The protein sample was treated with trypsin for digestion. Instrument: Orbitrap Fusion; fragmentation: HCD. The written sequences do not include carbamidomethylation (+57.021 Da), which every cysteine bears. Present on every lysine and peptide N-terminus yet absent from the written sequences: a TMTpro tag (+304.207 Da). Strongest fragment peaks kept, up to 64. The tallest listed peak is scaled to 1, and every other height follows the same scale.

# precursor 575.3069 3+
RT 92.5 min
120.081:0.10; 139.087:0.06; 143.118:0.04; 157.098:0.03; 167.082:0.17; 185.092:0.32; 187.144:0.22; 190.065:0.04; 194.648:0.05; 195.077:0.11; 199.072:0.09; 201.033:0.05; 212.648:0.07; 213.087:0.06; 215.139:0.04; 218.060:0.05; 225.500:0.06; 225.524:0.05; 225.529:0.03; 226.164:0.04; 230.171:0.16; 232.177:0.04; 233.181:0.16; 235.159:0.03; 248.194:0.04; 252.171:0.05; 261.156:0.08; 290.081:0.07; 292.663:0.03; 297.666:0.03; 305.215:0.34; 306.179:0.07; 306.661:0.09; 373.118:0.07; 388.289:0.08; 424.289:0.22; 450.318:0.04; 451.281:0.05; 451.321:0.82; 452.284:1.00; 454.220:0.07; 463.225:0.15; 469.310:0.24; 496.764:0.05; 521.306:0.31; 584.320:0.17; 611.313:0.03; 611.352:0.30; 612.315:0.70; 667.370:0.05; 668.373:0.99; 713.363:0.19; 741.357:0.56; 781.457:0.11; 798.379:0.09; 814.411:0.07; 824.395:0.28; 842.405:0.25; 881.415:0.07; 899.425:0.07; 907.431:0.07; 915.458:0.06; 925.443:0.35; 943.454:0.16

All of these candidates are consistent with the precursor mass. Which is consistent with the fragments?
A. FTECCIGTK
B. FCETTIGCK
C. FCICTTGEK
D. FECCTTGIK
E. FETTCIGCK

(B)
b and y ion matches: 4 for A, 11 for B, 4 for C, 4 for D and 8 for E.

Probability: 99%
Interpreted peaks: [(120.08, "Imm-F"), (187.14, "internal TI-CO"), (190.07, "internal GC-CO"), (215.14, "internal TI"), (218.06, "internal GC"), (226.16, "y1++"), (290.08, "internal CE"), (297.67, "y2-NH3++"), (305.22, "whole tag"), (306.18, "y2++"), (424.29, "a1"), (451.32, "y1"), (452.28, "b1"), (584.32, "a2"), (611.35, "y2"), (612.32, "b2"), (668.37, "y3"), (713.36, "a3"), (741.36, "b3"), (781.46, "y4"), (814.41, "a4"), (824.40, "b4-H2O"), (842.41, "b4"), (915.46, "a5"), (925.44, "b5-H2O"), (943.45, "b5")]